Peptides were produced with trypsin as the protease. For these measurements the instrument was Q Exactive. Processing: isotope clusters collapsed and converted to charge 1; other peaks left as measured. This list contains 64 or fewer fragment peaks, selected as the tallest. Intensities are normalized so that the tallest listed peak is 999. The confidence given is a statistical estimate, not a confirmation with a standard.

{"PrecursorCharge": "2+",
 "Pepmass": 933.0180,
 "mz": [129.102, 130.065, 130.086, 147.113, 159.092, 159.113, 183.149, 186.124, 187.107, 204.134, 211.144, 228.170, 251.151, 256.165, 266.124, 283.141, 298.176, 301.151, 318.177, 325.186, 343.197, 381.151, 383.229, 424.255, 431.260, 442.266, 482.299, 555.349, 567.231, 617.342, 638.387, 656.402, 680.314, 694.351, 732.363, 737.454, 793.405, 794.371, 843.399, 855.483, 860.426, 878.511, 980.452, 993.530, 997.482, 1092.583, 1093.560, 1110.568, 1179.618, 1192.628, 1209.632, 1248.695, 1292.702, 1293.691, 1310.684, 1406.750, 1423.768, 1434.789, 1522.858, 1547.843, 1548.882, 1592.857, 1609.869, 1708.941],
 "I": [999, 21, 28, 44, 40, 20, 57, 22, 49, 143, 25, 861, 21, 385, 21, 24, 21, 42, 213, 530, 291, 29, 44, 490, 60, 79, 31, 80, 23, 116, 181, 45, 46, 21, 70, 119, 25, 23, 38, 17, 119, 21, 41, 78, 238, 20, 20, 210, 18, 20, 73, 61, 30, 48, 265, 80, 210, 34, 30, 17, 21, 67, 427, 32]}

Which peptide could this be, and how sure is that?
[+57.0215]-VVSVLTVLHQDWLNGK
Assignment confidence: 85%
Lower-ranked matches: another sequence or form, 15%

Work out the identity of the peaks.
147.113 is y1, 204.134 is y2, 318.177 is y3, 431.260 is y4, 617.342 is y5, 732.363 is y6, 860.426 is y7, 997.482 is y8, 1110.568 is y9, 1209.632 is y10, 1310.684 is y11, 1423.768 is y12, 1609.869 is y14, 1708.941 is y15, 256.165 is b2, 343.197 is b3, 442.266 is b4, 555.349 is b5, 656.402 is b6, 1248.695 is b11, 1547.843 is b13, 130.086 is y1-NH3, 186.124 is y2-H2O, 187.107 is y2-NH3, 301.151 is y3-NH3, 843.399 is y7-NH3, 980.452 is y8-NH3, 1406.750 is y12-NH3, 1592.857 is y14-NH3, 325.186 is b3-H2O, 424.255 is b4-H2O, 638.387 is b6-H2O, 737.454 is b7-H2O, 129.102 is a1, 228.170 is a2, 251.151 is internal LH, 266.124 is internal HQ, 381.151 is internal HQD, 567.231 is internal HQDW, 159.092 is imm(W)